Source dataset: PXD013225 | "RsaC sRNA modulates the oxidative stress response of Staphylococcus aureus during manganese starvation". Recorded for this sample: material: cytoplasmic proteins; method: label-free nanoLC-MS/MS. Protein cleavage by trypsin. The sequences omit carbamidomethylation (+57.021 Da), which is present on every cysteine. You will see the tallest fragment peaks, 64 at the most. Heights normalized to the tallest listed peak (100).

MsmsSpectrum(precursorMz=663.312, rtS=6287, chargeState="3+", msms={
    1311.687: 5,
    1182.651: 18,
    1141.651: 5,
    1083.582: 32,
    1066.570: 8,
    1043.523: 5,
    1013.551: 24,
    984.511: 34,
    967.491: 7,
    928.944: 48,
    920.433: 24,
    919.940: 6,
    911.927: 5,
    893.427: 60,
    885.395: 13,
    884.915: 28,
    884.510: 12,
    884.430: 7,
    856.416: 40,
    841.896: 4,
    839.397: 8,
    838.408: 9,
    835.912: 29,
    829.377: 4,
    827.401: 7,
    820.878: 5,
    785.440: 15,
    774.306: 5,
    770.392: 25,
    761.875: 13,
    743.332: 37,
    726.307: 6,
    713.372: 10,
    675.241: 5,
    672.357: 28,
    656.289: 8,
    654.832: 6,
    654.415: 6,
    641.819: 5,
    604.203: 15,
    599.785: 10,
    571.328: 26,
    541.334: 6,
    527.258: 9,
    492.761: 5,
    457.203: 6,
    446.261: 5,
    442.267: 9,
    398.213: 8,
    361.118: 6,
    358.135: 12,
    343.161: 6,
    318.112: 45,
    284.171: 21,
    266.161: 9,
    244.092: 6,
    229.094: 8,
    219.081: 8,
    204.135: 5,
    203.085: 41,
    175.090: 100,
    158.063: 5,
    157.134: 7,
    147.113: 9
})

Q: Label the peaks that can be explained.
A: 147.113 y1+; 284.171 y2+; 398.213 y3+; 527.258 y4+; 743.332 y6+; 856.416 y7+; 984.511 y8+; 492.761 y8++; 1083.582 y9+; 1182.651 y10+; 1311.687 y11+; 713.372 y12++; 770.392 y13++; 835.912 y14++; 893.427 y15++; 928.944 y16++; 203.085 b2+; 318.112 b3+; 266.161 y2-H2O+; 726.307 y6-NH3+; 838.408 y7-H2O+; 839.397 y7-NH3+; 967.491 y8-NH3+; 761.875 y13-NH3++; 827.401 y14-NH3++; 884.915 y15-NH3++; 919.940 y16-H2O++; 920.433 y16-NH3++; 175.090 a2+; 229.094 NN internal; 244.092 NE internal; 343.161 NEV internal; 358.135 NNE internal; 361.118 DMN internal; 457.203 NNEV internal

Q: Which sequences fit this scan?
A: MADMNNEVVKLSEENHK, secure

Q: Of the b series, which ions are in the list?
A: b2 and b3.

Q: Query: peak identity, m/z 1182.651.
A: The ion y10+ gives the peak at m/z 1182.651; it corresponds to the last 10 residues (VVKLSEENHK), charge 1+.

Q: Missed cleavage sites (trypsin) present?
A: Yes; the enzyme missed 1, after K10.

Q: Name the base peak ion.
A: m/z 175.090 is identified as a2+, representing the first 2 residues (MA), charge 1+, minus CO.